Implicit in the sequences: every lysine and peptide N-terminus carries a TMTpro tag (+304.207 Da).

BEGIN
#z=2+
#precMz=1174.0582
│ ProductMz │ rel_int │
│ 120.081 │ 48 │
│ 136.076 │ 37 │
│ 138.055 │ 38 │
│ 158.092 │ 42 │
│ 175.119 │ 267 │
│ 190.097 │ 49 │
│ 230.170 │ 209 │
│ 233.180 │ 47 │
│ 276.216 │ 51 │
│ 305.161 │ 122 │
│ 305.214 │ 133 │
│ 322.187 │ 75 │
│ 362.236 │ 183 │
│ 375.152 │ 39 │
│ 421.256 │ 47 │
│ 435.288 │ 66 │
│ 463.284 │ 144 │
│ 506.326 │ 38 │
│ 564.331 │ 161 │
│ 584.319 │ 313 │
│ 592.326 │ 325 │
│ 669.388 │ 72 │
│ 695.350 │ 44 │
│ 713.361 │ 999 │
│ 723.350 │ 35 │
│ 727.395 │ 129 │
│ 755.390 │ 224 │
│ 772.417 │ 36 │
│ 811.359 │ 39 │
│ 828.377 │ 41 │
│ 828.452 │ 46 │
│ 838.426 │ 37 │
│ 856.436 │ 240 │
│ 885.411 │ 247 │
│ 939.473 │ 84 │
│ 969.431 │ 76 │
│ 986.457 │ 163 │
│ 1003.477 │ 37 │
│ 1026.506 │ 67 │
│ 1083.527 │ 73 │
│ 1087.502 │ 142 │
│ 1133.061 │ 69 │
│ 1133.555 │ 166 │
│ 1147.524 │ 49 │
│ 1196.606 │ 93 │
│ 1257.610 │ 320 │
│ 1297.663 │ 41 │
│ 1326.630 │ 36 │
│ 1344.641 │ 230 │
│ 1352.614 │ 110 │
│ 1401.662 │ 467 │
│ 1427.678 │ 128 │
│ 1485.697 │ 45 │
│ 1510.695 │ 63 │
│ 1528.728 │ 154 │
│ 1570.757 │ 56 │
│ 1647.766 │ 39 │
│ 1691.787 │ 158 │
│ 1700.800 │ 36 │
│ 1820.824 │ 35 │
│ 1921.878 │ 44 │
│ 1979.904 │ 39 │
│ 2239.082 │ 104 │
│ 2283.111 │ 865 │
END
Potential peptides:
#1 GTEYTM(ox)SGLTTGDEYVFR (high)
Monoisotopic mass: 2346.1010 Da | Explained intensity: 69% | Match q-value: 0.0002 | Measured neutral mass: 2346.102 Da
Ion assignments: [(175.119, "y1+ +R"), (322.187, "y2+ +F"), (421.256, "y3+ +V"), (584.319, "y4+ +Y"), (713.361, "y5+ +E"), (885.411, "y7+ +GD"), (986.457, "y8+ +T"), (1087.502, "y9+ +T"), (1257.610, "y11+ +GL"), (1344.641, "y12+ +S"), (362.236, "b1+ +G"), (463.284, "b2+ +T"), (592.326, "b3+ +E"), (755.390, "b4+ +Y"), (856.436, "b5+ +T"), (1003.477, "b6+ +M(ox)"), (1147.524, "b8+ +SG"), (158.092, "y1-NH3+"), (305.161, "y2-NH3+"), (695.350, "y5-H2O+"), (811.359, "y6-NH3+"), (969.431, "y8-NH3+"), (1326.630, "y12-H2O+"), (1427.678, "y13-CH4SO+"), (1528.728, "y14-CH4SO+"), (1691.787, "y15-CH4SO+"), (1820.824, "y16-CH4SO+"), (1921.878, "y17-CH4SO+"), (838.426, "b5-H2O+"), (939.473, "b6-CH4SO+"), (1026.506, "b7-CH4SO+"), (1083.527, "b8-CH4SO+"), (1196.606, "b9-CH4SO+"), (1297.663, "b10-CH4SO+"), (1570.757, "b13-CH4SO+"), (435.288, "a2+"), (564.331, "a3+"), (727.395, "a4+"), (375.152, "int TTGD"), (120.081, "immonium F"), (136.076, "immonium Y"), (305.214, "intact tag")]

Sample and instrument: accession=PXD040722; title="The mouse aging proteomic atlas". The sample under study is from Mus musculus. Sample details: strain: C57BL/6J; genotype: wild type; mixed in run: ages 6, 15, 24 and 30 months. enzyme=trypsin. Acquisition was done on Orbitrap Fusion Lumos.